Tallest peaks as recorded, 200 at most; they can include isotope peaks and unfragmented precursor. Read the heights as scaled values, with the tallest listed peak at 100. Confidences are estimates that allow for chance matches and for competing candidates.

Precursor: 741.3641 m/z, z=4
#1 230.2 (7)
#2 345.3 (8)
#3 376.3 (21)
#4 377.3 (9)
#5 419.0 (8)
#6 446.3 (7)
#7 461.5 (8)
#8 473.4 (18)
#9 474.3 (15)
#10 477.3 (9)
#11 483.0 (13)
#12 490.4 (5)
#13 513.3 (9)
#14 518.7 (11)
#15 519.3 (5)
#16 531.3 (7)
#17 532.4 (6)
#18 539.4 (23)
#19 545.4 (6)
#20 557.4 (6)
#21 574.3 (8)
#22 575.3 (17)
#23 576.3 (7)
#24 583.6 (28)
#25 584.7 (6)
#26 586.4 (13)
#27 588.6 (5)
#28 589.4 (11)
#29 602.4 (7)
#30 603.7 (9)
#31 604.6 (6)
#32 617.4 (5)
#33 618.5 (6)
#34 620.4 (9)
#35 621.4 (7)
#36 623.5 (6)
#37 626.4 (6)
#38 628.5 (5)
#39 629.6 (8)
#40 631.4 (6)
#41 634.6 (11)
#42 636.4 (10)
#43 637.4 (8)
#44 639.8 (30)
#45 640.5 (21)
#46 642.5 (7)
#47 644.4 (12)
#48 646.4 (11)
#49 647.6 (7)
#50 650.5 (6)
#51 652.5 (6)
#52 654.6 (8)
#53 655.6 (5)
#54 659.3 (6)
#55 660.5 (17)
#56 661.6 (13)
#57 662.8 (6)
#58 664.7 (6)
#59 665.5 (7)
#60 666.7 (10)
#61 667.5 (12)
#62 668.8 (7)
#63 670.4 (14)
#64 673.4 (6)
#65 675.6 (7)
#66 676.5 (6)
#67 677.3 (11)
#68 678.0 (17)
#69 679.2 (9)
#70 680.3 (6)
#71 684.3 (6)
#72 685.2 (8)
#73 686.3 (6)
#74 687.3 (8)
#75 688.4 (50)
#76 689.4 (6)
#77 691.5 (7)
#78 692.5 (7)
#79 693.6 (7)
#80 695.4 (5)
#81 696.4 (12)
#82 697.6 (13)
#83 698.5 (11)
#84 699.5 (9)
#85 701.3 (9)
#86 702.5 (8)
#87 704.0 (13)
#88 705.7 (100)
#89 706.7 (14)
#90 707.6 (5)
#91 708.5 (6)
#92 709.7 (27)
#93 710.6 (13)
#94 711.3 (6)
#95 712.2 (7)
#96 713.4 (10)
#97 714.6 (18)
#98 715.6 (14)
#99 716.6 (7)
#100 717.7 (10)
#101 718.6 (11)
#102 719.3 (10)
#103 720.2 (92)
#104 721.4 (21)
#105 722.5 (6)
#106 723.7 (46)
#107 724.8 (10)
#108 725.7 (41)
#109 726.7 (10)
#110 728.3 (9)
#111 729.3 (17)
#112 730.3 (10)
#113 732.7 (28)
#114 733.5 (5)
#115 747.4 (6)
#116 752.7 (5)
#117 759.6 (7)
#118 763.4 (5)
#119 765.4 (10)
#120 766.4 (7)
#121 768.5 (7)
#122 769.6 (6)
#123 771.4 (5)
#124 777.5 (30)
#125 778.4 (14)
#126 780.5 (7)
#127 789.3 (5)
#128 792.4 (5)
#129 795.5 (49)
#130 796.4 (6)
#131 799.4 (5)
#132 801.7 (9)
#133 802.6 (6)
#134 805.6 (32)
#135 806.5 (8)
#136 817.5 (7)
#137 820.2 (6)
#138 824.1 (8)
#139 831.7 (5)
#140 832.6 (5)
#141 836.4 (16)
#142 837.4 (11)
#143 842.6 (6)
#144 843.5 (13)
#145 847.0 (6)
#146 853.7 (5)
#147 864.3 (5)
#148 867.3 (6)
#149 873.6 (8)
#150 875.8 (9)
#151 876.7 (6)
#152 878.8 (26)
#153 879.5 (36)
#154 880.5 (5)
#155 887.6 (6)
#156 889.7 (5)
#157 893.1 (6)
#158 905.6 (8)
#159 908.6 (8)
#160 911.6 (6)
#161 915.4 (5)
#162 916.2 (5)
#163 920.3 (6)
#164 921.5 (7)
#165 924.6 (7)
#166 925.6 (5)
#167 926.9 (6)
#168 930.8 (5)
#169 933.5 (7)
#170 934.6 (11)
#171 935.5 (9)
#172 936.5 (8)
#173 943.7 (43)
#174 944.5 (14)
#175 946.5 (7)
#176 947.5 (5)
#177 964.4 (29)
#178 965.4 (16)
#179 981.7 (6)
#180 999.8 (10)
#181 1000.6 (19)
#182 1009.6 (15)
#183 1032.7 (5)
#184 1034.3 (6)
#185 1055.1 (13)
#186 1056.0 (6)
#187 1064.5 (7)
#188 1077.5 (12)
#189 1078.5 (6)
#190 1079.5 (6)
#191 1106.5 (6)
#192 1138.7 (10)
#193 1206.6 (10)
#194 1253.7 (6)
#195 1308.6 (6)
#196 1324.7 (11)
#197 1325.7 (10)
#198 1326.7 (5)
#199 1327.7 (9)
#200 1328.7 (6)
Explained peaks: 705.7 y10++, 943.7 y14++, 805.6 y12++, 777.5 b11++, 964.4 b6+, 376.3 y1+, 836.4 b5+, 965.4 b6+ M+1, 1077.5 b7+, 765.4 b4+, 636.4 b3+, 1206.6 b8+, 513.3 y2+, 461.5 y6++, 921.5 y6+, 1078.5 b7+ M+1, 650.5 y3+, 763.4 y4+
Plausible peptides: {"(+229.16)-SW(+3.99)EEAQLEM(+15.99)EAMLEDTGLHHK(+229.16)": "85%", "something else": "15%"}
Modifications: a TMT 6/10/11-plex tag on the N-terminus, oxidation to kynurenine on W2, oxidation on M9 and a TMT 6/10/11-plex tag on K21
Formula: C121[13C]8H202N30[15N]2O43S2
Calculated mass: 2961.4254 Da
Error: +0.6 ppm
Intensity explained: 16%
Backbone bonds with an ion: 13 of 20
Protein: Retinal-specific phospholipid-transporting ATPase ABCA4 (Abca4, O35600)
Species: Mus musculus
Neutral mass: 2961.427 Da

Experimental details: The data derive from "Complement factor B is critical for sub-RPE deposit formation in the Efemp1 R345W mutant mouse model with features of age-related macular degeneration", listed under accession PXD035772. The sample material stems from Mus musculus. Digestion was done with trypsin. Run on Orbitrap Fusion Lumos, fragmented with CID. Fragment masses are of low resolution, good to about 0.5 m/z.